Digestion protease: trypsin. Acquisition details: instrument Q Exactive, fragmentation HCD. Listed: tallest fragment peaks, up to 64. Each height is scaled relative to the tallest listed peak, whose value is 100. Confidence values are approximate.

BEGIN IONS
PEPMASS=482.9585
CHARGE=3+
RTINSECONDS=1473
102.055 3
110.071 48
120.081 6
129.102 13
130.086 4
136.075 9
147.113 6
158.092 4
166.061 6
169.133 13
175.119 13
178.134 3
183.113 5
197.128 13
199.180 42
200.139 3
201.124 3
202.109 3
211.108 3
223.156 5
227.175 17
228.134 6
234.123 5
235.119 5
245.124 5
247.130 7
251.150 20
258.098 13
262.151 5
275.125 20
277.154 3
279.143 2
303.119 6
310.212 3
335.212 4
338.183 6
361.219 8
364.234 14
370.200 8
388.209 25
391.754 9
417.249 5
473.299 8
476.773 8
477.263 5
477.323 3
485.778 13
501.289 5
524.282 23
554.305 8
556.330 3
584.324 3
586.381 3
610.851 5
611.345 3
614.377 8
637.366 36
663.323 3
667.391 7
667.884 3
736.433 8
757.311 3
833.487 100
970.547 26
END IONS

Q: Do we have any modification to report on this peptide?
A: Nope.

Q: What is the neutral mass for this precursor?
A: The value is 1445.854 Da, the product of (m/z − 1.00728) and 3.

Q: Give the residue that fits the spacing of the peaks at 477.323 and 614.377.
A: The two peaks differ by 137.054; this matches histidine (H), residue mass 137.059.

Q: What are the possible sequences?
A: ILIHHPVIYVSR - 99%

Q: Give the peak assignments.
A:
110.071  H immonium
136.075  Y immonium
158.092  y1-NH3
169.133  PV-CO internal
175.119  y1
197.128  PV internal
199.180  a2
223.156  IH-CO internal
227.175  b2
235.119  HP internal
245.124  y2-NH3
247.130  HH-CO internal
251.150  IH internal
262.151  y2
275.125  HH internal
277.154  IY internal
310.212  PVI internal
361.219  y3
364.234  LIH internal
388.209  IHH internal
417.249  y7 2+
476.773  y8-H2O 2+
477.263  y8-NH3 2+
477.323  b4
485.778  y8 2+
501.289  LIHH internal
524.282  y4
554.305  y9 2+
586.381  a5
610.851  y10 2+
614.377  b5
637.366  y5
667.391  y11 2+
736.433  y6
833.487  y7
970.547  y8

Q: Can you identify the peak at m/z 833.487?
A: The peak at m/z 833.487 is y7: the last 7 residues (PVIYVSR), charge 1+.

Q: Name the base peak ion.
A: The ion y7 gives the peak at m/z 833.487; it corresponds to the last 7 residues (PVIYVSR), charge 1+.

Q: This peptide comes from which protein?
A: Uncharacterized protein (HMP0721_1535, E6MHQ0, Pseudoramibacter alactolyticus), residues 365 to 376.

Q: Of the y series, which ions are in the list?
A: y1, y2, y3, y4, y5, y6, y7, y8, y9, y10 and y11.